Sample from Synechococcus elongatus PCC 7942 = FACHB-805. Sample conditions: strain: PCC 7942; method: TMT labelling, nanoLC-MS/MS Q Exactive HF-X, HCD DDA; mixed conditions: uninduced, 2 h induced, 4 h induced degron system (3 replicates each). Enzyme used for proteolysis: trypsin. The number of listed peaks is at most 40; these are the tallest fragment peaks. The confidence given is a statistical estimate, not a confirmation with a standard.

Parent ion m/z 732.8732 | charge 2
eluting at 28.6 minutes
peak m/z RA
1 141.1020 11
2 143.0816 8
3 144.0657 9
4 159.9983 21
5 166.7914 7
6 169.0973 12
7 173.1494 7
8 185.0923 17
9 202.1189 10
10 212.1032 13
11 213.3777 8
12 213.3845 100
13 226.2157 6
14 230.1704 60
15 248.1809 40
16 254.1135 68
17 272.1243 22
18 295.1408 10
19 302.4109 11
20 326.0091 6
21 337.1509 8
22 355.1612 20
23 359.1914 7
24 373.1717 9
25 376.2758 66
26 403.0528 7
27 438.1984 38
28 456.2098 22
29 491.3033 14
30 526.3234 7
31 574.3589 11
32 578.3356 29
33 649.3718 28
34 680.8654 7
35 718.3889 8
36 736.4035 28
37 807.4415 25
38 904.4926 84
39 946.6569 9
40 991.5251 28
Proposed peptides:
  [+42.0106]-TQTTSPASASDK[+229.1629] (secure)
Modifications: acetylation on the N-terminus and a TMT 6/10/11-plex tag on K12
Elemental formula: C57[13C]4H102N15[15N]O25
Monoisotopic mass: 1463.7307 Da
Explained intensity: 62%
Backbone bonds with an ion: 11 of 11
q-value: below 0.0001
Protein match: Ferredoxin-thioredoxin reductase, catalytic chain (Synpcc7942_1734, Q31MF5)
Observed mass: 1463.732 Da
Explained peaks:
ion	m/z
internal-PA-CO	141.1020
b1	144.0657
internal-PA	169.0973
internal-SP	185.0923
tag ion	230.1704
b2-H2O	254.1135
b2	272.1243
b3-H2O	355.1612
b3	373.1717
y1	376.2758
b4-H2O	456.2098
y2	491.3033
y3	578.3356
y4	649.3718
y5-H2O	718.3889
y5	736.4035
y6	807.4415
y7	904.4926
y8	991.5251